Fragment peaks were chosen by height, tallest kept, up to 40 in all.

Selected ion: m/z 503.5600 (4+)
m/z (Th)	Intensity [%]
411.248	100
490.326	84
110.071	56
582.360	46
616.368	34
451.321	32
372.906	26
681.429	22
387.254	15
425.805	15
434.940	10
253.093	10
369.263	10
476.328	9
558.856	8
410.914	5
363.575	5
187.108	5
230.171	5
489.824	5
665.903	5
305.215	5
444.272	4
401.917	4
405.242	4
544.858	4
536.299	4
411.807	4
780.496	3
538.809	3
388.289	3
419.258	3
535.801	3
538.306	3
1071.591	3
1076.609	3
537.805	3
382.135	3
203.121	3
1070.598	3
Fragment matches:
| m/z | ion |
|---|---|
| 451.321 | y1 +K[+304.2071] |
| 582.360 | y2 +M |
| 681.429 | y3 +V |
| 780.496 | y4 +V |
| 369.263 | b1^2+ +[+304.2071]-K[+304.2071] |
| 425.805 | b2^2+ +I |
| 490.326 | b3^2+ +E |
| 558.856 | b4^2+ +H |
| 372.906 | b4^3+ |
| 616.368 | b5^2+ +D |
| 411.248 | b5^3+ |
| 665.903 | b6^2+ +V |
| 444.272 | b6^3+ |
| 253.093 | HD internal |
| 382.135 | EHD internal |
| 110.071 | immonium H |
| 305.215 | cleaved tag |
Ranking:
#1 [+304.2071]-K[+304.2071]IEHDVVMK[+304.2071] (high, 99%)
Modifications: a TMTpro tag on the N-terminus, a TMTpro tag on K1 and a TMTpro tag on K9 | Molecular formula: C72[13C]21H158N16[15N]6O23S | Mass error: -0.4 ppm | Matched intensity: 81% | Bond coverage: 8 of 8 | Protein: Leydig cell tumor 10 kDa protein homolog (C19orf53, Q9UNZ5) | Position in protein: 60-68 | Species: Homo sapiens | Observed mass: 2010.211 Da | Order not shown by the fragments: none

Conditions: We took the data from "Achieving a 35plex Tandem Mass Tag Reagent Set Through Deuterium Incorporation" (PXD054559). This one is from Homo sapiens. Experimental condition: material: cells. Digestion: trypsin. These are HCD spectra.